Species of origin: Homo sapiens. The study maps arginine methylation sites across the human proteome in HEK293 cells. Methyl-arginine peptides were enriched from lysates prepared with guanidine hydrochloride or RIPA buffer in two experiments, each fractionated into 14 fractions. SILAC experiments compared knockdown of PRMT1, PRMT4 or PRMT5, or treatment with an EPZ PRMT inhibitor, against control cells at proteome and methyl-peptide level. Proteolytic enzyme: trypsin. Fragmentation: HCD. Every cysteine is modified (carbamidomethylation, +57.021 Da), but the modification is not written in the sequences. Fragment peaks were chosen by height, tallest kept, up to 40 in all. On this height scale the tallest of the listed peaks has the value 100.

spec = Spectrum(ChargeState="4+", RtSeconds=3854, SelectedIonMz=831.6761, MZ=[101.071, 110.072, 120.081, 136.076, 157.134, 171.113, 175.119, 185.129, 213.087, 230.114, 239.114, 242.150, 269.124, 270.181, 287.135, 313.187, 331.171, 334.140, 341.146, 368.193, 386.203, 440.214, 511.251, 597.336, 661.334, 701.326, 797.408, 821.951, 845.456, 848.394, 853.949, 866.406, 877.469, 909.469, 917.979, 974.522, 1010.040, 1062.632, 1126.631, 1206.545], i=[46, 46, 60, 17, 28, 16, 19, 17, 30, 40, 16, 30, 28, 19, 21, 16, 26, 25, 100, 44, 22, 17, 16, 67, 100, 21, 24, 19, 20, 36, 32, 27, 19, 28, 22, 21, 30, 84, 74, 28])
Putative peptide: GAGTVFDAFPDQVAIQLNDTHPALAIPELM[Oxidation]R
ID confidence: 90%
Modifications: oxidation on M30
Molecular formula: C148H231N39O46S
Theoretical neutral mass: 3322.6656 Da
Matched intensity: 96%
Protein match: Glycogen phosphorylase, liver form (PYGL, P06737)
Position in protein: 322-352
Species: Homo sapiens
Measured neutral mass: 3322.675 Da
Order not fixed by the main ion series: G1-T4, F6-F9, P10-Q12, N18-H21, P22-L24, A25-I26, P27-M30
Matched peaks:
y1 175.12
y5 661.33
y5++ 331.17
y7 845.46
y10 1126.63
y14++ 797.41
y15++ 853.95
y16++ 917.98
y17++ 974.52
y18++ 1010.04
b4 287.14
b5 386.20
b9 866.41
b12 1206.55
y5-CH4SO 597.34
y10-CH4SO 1062.63
y15-CH4SO++ 821.95
y16-NH3++ 909.47
b4-H2O 269.12
b5-H2O 368.19
b8-H2O 701.33
b9-H2O 848.39
a2 101.07
int AI-CO 157.13
int VA 171.11
int AI 185.13
int PD 213.09
int AGT 230.11
int TH 239.11
int IQ 242.15
int AIQ 313.19
int FDA 334.14
int PDQ 341.15
int PDQV 440.21
int PDQVA 511.25
H immonium 110.07
F immonium 120.08